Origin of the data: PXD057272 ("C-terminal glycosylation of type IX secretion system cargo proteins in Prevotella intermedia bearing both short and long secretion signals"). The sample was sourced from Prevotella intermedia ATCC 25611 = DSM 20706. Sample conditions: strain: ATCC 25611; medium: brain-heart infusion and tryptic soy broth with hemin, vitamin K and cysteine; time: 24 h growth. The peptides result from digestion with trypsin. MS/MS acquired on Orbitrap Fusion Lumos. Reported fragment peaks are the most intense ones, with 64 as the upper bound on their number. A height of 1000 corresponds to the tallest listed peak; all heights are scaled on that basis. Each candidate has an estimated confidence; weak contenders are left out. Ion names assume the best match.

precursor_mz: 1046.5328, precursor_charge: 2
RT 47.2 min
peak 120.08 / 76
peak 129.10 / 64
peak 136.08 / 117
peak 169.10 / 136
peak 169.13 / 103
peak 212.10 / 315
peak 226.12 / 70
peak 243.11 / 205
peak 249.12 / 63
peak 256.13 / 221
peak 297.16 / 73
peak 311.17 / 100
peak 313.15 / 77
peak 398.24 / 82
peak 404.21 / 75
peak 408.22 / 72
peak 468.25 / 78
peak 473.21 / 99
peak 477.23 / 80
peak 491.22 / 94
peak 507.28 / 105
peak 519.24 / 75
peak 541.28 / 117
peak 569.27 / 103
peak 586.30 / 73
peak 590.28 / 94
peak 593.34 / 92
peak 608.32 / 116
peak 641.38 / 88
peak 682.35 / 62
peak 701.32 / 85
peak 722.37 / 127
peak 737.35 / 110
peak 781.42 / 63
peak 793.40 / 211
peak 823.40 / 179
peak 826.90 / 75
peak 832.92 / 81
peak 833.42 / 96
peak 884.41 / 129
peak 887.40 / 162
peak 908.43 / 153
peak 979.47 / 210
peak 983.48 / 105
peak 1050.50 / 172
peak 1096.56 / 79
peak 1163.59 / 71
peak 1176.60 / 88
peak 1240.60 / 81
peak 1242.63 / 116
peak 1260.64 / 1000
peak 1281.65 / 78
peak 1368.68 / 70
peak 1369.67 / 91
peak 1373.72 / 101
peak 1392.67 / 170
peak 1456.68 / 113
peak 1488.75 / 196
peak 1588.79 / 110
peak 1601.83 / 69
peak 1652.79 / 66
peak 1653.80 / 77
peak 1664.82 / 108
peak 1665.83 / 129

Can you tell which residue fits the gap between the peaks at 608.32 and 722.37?
The residue mass of asparagine (N) is 114.04, which matches the gap of 114.05.

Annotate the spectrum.
507.28 → y5
608.32 → y6 +T
722.37 → y7 +N
793.40 → y8 +A
908.43 → y9 +D
979.47 → y10 +A
1050.50 → y11 +A
1163.59 → y12 +L
1260.64 → y13 +P
1373.72 → y14 +L
1488.75 → y15 +D
1601.83 → y16 +I
243.11 → b3 +GGQ
491.22 → b5 +FT
129.10 → y1-H2O
1242.63 → y13-H2O
473.21 → b5-H2O
586.30 → b6-H2O
701.32 → b7-H2O
1096.56 → b11-NH3
1281.65 → b13-H2O
249.12 → internal FT
468.25 → internal PLAAD
477.23 → internal FTID
120.08 → F immonium

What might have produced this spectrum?
GGQFTIDLPLAADANTGTTTK
Estimated probability: 99%
Runners-up: none

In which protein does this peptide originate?
Hemin-binding protein (CTM58_03705, A0A2M8TTK8), residues 294 to 314; the same sequence is also encoded elsewhere (other genes: 4).

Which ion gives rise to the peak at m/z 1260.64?
At m/z 1260.64: y13, corresponding to the last 13 residues (PLAADANTGTTTK), charge 1+.